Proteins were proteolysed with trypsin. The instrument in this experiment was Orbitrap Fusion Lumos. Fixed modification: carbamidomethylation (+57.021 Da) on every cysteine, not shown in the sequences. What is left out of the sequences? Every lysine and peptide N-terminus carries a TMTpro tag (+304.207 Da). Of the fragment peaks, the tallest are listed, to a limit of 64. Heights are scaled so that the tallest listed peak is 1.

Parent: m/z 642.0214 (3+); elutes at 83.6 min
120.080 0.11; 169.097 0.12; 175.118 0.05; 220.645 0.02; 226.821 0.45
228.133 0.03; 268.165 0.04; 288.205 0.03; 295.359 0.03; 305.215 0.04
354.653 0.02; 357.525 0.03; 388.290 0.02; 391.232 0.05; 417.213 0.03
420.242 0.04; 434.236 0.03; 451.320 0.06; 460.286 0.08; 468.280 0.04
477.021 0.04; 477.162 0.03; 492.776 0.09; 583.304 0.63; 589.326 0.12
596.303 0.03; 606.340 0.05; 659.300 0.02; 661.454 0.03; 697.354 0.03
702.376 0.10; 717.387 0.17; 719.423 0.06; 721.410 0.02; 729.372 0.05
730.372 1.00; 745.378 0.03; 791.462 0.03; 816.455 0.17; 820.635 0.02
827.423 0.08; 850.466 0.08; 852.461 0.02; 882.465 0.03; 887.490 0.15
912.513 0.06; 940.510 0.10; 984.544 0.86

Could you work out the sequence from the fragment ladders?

Precursor (3+) at m/z 642.0214: neutral mass 1923.042 Da.

y ions, from the C-terminus, starting at water plus a proton (19.018):
y1 175.118: +156.100 = R
y2 288.205: +113.087 = L/I
y4 460.286: +172.081 = perhaps A + T (order unknown)
y5 589.326: +129.040 = E
y6 717.387: +128.061 = Q
y7 816.455: +99.068 = V
y8 887.490: +71.035 = A
y9 984.544: +97.054 = P
The gap from the last y ion to the whole peptide (MH+) is 939.51, which corresponds to a gap (residues unknown)

Series: b; read from: N-terminus; start: a proton (1.007):
b1 468.280: +467.273 = Y with the terminal +304.21
b2 583.304: +115.024 = D
b3 730.372: +147.068 = F
b4 827.423: +97.051 = P
b5 940.510: +113.087 = L/I

Together the steps give YDFPLPAVQE[172.081]LR, with each open stretch written as its mass. L stands for leucine or isoleucine, which have the same mass.

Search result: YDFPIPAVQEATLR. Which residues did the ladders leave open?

The gap of 172.081 is AT, calculated 172.085.
Total: 1923.043 Da calculated, 1923.042 Da from the precursor.

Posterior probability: 0.99
Matched peaks: [(120.080, "imm F"), (169.097, "internal-PA"), (175.118, "y1"), (228.133, "internal-VQ"), (268.165, "internal-PAV"), (288.205, "y2"), (305.215, "cleaved tag"), (460.286, "y4"), (468.280, "b1"), (492.776, "y9²⁺"), (583.304, "b2"), (589.326, "y5"), (596.303, "internal-PAVQEA"), (702.376, "a3"), (717.387, "y6"), (730.372, "b3"), (816.455, "y7"), (827.423, "b4"), (887.490, "y8"), (912.513, "a5"), (940.510, "b5"), (984.544, "y9")]